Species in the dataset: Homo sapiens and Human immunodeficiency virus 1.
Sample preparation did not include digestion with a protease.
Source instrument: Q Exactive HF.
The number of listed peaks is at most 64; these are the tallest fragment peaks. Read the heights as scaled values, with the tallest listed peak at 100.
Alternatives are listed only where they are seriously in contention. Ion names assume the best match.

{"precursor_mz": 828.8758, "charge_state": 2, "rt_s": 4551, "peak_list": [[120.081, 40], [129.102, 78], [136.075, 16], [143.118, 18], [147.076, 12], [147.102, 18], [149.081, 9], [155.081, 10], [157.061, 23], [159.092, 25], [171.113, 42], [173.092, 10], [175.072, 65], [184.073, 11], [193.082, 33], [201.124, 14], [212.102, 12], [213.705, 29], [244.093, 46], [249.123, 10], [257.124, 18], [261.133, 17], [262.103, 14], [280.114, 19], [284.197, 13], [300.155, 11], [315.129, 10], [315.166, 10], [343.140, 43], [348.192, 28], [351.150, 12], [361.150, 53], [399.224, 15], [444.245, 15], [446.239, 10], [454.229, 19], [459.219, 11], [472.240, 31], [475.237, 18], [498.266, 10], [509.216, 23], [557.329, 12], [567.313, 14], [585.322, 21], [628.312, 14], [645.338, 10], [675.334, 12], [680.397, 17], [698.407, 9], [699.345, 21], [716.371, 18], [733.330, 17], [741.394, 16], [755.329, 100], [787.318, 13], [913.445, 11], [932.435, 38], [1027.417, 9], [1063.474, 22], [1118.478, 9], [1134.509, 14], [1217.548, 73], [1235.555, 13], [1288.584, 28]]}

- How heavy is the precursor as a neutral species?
  Using (m/z − 1.00728) × 2, the mass is 1655.737 Da.

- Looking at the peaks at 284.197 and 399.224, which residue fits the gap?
  Taking the difference yields 115.027, in agreement with aspartate (D), residue mass 115.027.

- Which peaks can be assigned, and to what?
  120.081 is immonium F, 143.118 is a2, 171.113 is b2, 175.072 is y2-H2O, 193.082 is y2, 262.103 is y3-H2O, 280.114 is y3, 284.197 is b3, 300.155 is internal ALD, 315.166 is internal ATAA, 351.150 is y4, 399.224 is b4, 675.334 is b6, 932.435 is b8, 1063.474 is b9, 1134.509 is b10, 1217.548 is b11-H2O, 1235.555 is b11, 1288.584 is b12-H2O

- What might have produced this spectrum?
  VALDFEQEMATAASSS 0.99

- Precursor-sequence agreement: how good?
  Taking 828.8747 as the calculated m/z, the error equals +1.3 ppm.

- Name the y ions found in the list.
  y2, y3 and y4.